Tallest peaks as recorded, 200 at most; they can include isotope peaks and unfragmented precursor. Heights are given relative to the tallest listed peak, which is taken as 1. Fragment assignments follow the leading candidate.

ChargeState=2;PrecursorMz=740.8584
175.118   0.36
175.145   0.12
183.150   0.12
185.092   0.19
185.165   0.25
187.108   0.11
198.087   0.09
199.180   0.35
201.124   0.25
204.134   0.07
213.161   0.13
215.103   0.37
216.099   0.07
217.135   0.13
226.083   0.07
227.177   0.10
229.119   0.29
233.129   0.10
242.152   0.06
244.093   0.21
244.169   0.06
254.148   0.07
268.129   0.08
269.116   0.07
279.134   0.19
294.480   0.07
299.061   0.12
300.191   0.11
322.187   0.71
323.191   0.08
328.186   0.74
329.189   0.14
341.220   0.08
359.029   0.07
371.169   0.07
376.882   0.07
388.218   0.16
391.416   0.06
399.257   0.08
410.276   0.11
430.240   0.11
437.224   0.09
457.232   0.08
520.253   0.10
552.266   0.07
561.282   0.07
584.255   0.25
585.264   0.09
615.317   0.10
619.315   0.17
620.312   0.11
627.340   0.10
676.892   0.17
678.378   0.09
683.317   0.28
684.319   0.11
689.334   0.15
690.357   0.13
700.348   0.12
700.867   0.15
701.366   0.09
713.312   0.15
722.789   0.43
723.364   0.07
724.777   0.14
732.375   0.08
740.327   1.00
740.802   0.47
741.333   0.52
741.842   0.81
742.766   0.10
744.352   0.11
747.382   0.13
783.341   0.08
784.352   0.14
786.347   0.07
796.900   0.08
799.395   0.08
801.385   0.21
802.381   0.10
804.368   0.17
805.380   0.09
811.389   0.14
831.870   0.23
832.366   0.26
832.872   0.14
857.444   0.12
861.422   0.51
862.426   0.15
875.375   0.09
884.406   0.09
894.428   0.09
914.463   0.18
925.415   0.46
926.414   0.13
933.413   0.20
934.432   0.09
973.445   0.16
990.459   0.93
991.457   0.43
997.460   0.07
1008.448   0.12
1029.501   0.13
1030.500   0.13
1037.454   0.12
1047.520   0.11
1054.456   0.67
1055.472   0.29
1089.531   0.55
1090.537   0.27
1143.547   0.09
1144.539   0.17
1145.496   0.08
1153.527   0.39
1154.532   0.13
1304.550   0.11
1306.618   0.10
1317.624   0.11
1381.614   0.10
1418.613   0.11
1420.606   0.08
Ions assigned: y1 +R at 175.118 | y2 +F at 322.187 | y4 +M(+15.99)D at 584.255 | y5 +V at 683.317 | y6 +Q at 811.389 | y7 +N at 925.415 | y8 +E at 1054.456 | y9 +V at 1153.527 | y11 +DI at 1381.614 | b2 +VD at 215.103 | b3 +I at 328.186 | b11 at 1306.618 | y4-CH4SO at 520.253 | y5-CH4SO at 619.315 | y6-CH4SO at 747.382 | y7-CH4SO at 861.422 | y8-CH4SO at 990.459 | y8-NH3 at 1037.454 | y9-CH4SO at 1089.531 | a2 at 187.108 | a3 at 300.191 | y2 isotope at 323.191 | b3 isotope at 329.189 | y5 isotope at 684.319 | y7-CH4SO isotope at 862.426 | y7 isotope at 926.414 | y8-CH4SO isotope at 991.457 | y9-CH4SO isotope at 1090.537 | y9 isotope at 1154.532
Putative peptide: VDIVENQVM(+15.99)DFR (99%)
Molecular formula: C63H101N17O22S | Share of listed intensity explained: 39% | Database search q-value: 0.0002
Probably co-isolated: SPWSNKYDPPLEDGAMPSAR, charge 3, m/z 740.01; its peaks: b2 at 185.092 | b3 at 371.169 | y4 at 430.240 | y5 at 561.282 | y7 at 689.334 | y8 at 804.368 | y9 at 933.413 | y11 at 1143.547

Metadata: Source organism: Mustela nigripes. The sample: material: semen (pooled by diet group); method: C18 nanoLC 60 min, Orbitrap Exploris 480, data-dependent acquisition. Cleavage enzyme: trypsin.